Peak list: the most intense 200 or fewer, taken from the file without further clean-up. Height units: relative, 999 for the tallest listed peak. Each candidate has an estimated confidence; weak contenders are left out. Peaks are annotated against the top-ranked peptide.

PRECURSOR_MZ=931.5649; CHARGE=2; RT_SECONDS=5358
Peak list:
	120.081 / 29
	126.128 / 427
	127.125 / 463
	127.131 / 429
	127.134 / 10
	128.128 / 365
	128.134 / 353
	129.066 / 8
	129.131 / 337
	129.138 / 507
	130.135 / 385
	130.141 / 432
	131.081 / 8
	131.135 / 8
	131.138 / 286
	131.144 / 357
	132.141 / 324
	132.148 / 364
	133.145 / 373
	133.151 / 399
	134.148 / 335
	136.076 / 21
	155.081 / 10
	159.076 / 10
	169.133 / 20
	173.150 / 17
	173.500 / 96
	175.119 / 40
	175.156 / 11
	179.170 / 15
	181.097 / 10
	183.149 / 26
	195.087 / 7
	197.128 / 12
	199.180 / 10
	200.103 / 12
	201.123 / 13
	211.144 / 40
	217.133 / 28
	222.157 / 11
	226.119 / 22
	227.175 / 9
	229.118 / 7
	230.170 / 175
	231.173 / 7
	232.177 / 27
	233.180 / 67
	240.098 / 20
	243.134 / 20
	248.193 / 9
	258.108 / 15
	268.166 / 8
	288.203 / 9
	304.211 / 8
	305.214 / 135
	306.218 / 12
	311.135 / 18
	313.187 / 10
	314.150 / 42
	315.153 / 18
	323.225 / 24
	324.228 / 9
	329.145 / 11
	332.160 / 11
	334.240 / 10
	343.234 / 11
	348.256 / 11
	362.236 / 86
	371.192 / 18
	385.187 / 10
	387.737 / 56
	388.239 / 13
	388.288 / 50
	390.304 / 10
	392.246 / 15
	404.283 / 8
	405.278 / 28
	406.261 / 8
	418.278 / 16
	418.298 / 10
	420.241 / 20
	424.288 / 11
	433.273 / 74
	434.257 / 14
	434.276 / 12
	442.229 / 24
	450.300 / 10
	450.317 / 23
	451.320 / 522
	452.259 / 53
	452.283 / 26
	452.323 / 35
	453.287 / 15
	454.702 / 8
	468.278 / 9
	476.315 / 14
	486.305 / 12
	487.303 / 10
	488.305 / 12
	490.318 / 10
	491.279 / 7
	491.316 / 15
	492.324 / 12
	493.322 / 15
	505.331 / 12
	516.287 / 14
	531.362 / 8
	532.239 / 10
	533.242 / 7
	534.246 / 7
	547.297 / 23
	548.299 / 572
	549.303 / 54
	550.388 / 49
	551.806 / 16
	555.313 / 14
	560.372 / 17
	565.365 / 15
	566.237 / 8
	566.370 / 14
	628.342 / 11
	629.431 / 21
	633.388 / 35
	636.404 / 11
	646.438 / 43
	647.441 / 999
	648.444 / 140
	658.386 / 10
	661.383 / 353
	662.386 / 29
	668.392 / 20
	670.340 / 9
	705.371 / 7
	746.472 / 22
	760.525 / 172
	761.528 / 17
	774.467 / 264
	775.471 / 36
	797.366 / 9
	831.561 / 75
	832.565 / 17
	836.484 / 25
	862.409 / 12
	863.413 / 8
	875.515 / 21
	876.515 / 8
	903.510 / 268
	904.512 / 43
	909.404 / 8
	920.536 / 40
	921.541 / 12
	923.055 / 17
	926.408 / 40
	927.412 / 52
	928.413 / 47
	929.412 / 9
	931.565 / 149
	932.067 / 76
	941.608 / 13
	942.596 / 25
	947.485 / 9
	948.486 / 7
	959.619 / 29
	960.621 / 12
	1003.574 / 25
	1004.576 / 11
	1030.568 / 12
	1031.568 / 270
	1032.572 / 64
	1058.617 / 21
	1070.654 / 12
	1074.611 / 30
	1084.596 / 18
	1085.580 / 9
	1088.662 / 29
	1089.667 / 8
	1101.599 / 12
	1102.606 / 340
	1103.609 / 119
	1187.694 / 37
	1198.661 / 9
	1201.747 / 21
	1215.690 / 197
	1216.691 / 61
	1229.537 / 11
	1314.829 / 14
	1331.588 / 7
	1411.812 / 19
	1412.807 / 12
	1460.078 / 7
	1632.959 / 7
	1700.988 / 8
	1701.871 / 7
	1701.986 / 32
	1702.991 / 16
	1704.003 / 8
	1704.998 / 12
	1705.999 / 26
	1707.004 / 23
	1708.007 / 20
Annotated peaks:
y_1: 451.320
y_2: 550.388
y_3: 647.441
y_4: 760.525
y_5: 831.561
y_6: 959.619
y_7: 1088.662
y_8: 1201.747
y_9: 1314.829
b_1: 362.236
b_2: 433.273
b_3: 548.299
b_4: 661.383
b_5: 774.467
b_6: 903.510
b_7: 1031.568
b_8: 1102.606
b_9: 1215.690
b_11: 1411.812
y_3-H2O: 629.431
y_6-NH3: 942.596
y_7-H2O: 1070.654
b_8-H2O: 1084.596
b_8-NH3: 1085.580
b_9-NH3: 1198.661
a_1: 334.240
a_2: 405.278
a_4: 633.388
a_5: 746.472
a_6: 875.515
a_7: 1003.574
a_8: 1074.611
a_9: 1187.694
prec-NH3++: 923.055
prec++: 931.565
int(PV-CO): 169.133
int(LP-CO): 183.149
int(PV): 197.128
int(IL-CO): 199.180
int(QA): 200.103
int(DI-CO): 201.123
int(LP): 211.144
int(IL): 227.175
int(DI): 229.118
int(EQ-H2O): 240.098
int(LE): 243.134
int(EQ): 258.108
int(EQA-H2O): 311.135
int(QAL): 313.187
int(EQA): 329.145
int(LEQ): 371.192
int(LEQA): 442.229
cleaved tag: 305.214
reporter ion: 126.128
reporter ion: 127.125
reporter ion: 127.131
reporter ion: 127.134
reporter ion: 128.128
reporter ion: 128.134
reporter ion: 129.131
reporter ion: 129.138
reporter ion: 130.135
reporter ion: 130.141
reporter ion: 131.135
reporter ion: 131.138
reporter ion: 131.144
reporter ion: 132.141
reporter ion: 132.148
reporter ion: 133.145
reporter ion: 133.151
reporter ion: 134.148
cleaved tag iso1: 306.218
b_2 iso1: 434.276
y_1 iso1: 452.323
b_3 iso1: 549.303
y_3 iso1: 648.444
b_4 iso1: 662.386
y_4 iso1: 761.528
b_5 iso1: 775.471
y_5 iso1: 832.565
a_6 iso1: 876.515
b_6 iso1: 904.512
prec++ iso1: 932.067
y_6 iso1: 960.621
a_7 iso1: 1004.576
b_7 iso1: 1032.572
y_7 iso1: 1089.667
b_8 iso1: 1103.609
b_9 iso1: 1216.691
b_11 iso1: 1412.807
Likeliest peptide: [TMTpro]-GADILEQALPVK[TMTpro] [99%]
Calculated monoisotopic mass: 1861.1170 Da
Mass error: -0.9 ppm
Intensity explained: 85%
Protein's organism: Rattus norvegicus
Neutral mass: 1861.115 Da
Stretches of unproven order: none

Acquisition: Species sampled: Rattus norvegicus. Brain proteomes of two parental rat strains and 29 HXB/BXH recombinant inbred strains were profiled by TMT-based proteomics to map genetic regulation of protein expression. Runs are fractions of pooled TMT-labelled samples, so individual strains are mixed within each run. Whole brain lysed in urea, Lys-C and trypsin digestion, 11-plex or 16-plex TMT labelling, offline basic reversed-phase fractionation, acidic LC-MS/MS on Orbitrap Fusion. Recorded for this sample: material: whole brain. The protease used was trypsin. Which instrument and fragmentation? Orbitrap Fusion and HCD.